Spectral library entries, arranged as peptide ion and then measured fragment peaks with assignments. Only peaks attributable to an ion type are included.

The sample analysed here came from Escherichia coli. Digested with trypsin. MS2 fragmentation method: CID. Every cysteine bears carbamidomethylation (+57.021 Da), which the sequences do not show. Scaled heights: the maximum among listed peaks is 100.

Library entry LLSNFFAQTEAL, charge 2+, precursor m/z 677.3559
314.18 11 y3-H2O
575.32 55 b5
632.33 100 y6
705.36 18 b6-NH3
722.40 93 b6
776.38 11 b7-NH3
779.38 85 y7
793.41 43 b7
903.47 11 b8-H2O
904.44 17 b8-NH3
921.51 61 b8
926.47 16 y8
1022.55 18 b9
1040.49 15 y9
1151.57 71 b10
1222.65 35 b11
Estimated probability: 99%